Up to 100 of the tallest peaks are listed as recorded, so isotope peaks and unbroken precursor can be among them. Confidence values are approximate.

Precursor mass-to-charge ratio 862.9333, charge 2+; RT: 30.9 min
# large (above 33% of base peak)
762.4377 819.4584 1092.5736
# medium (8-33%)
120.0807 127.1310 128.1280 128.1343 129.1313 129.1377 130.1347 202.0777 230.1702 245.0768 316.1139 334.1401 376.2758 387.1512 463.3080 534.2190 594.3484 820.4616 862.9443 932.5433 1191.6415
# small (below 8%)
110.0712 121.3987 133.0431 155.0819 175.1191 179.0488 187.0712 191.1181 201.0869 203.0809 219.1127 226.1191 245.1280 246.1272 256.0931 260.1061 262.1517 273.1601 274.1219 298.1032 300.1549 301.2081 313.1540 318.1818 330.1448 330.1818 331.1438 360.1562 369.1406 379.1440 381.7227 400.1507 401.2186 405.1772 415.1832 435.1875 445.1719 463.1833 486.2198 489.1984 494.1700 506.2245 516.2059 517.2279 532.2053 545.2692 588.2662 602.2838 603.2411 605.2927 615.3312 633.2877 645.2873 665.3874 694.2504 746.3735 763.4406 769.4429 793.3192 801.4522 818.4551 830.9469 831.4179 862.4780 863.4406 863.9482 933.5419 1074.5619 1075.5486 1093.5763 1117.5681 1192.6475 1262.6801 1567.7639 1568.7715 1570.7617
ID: FADEAVC(+57.02)IGPAMSK(+229.16)
Confidence: 99%
Mods: carbamidomethylation on C7 and a TMT 6/10/11-plex tag on K14 | Molecular formula: C72[13C]4H122N17[15N]O23S2 | Share of listed intensity explained: 82%
Matched peaks: y1 376.2758, y2 463.3080, y3 594.3484, y4 665.3874, y5 762.4377, y6 819.4584, y7 932.5433, y8 1092.5736, y9 1191.6415, y10 1262.6801, b2 219.1127, b3 334.1401, b4 463.1833, b5 534.2190, b6 633.2877, b7 793.3192, y6-H2O 801.4522, y8-H2O 1074.5619, y8-NH3 1075.5486, b4-H2O 445.1719, b5-H2O 516.2059, a2 191.1181, a4 435.1875, a5 506.2245, a6 605.2927, GP internal 155.0819, AD internal 187.0712, EA internal 201.0869, GPA internal 226.1191, DE internal 245.0768, C(+57.02)I-CO internal 246.1272, VC(+57.02) internal 260.1061, C(+57.02)I internal 274.1219, ADE-H2O internal 298.1032, EAV internal 300.1549, ADE internal 316.1139, AVC(+57.02) internal 331.1438, ADEA internal 387.1512, DEAV internal 415.1832, F immonium 120.0807, C(cam) immonium 133.0431, cleaved tag 230.1702, reporter ion 127.1310, reporter ion 128.1280, reporter ion 128.1343, reporter ion 129.1313, reporter ion 129.1377, reporter ion 130.1347, y5 M+1 763.4406, y6 M+1 820.4616, y7 M+1 933.5419, y8 M+1 1093.5763, y9 M+1 1192.6475

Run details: Source species: Chryseobacterium sp. P567. enzyme=trypsin. The instrument in this experiment was Orbitrap Exploris 480; ions were fragmented by HCD.